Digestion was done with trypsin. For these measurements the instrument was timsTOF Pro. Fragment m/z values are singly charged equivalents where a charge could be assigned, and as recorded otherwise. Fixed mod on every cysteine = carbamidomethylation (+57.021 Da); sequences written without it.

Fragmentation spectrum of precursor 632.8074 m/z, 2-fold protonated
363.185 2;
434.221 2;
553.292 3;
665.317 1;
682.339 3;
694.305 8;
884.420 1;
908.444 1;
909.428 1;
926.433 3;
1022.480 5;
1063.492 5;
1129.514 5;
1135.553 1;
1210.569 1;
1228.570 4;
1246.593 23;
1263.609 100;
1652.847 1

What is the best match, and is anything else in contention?
ELNK(hib)EMASEK
Probability: 90%
Competing matches: none found

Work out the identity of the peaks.
| m/z | ion |
|---|---|
| 363.19 | y(3) |
| 434.22 | y(4) |
| 553.29 | b(4)-H2O |
| 682.34 | b(5)-H2O |
| 694.31 | y(6) |
| 884.42 | b(7)-H2O |
| 908.44 | y(7) |
| 1022.48 | y(8) |
| 1135.55 | y(9) |

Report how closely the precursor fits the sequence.
The calculated m/z equals 632.8081; accordingly, the error equals -1.1 ppm.

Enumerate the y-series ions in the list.
y3, y4, y6, y7, y8 and y9.

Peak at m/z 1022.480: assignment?
The peak at m/z 1022.480 is assigned to y(8), which represents the last 8 residues (NKEMASEK), charge 1+.